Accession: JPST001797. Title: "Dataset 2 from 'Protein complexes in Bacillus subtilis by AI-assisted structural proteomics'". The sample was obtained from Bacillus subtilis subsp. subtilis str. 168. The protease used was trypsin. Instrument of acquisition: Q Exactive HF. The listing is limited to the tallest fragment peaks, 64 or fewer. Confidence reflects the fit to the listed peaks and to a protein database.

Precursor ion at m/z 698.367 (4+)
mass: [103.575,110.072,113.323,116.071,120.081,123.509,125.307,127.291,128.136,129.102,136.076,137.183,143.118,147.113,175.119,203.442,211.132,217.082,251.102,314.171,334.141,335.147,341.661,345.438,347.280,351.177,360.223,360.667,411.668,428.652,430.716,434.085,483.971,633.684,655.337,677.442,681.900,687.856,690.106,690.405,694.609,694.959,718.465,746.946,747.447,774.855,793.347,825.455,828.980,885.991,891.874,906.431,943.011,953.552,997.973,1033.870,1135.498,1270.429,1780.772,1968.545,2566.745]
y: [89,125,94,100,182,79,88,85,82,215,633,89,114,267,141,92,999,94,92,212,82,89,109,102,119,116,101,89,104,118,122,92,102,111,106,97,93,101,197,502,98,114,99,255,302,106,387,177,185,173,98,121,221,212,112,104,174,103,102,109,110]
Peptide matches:
* TDRYEQINDYIEALLKPRPDNVK, probability 99%
Mods: none
Chemical formula: C123H196N34O40
Monoisotopic mass: 2789.4348 Da
Matched intensity: 41%
Bonds covered: 11 of 22
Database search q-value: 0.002
Protein: tRNA 5-hydroxyuridine methyltransferase (trmR, O32036)
Location: 2-24
Neutral mass: 2789.439 Da
Fragment annotation: y1+ 147.11, y3+ 360.22, y7+ 825.46, y8+ 953.55, y12++ 690.41, y13++ 746.95, y15++ 885.99, y16++ 943.01, b2+ 217.08, b6+ 793.35, b7+ 906.43, b9+ 1135.50, y1-H2O+ 129.10, internal IEA 314.17, imm(Y) 136.08, y13++ isotope 747.45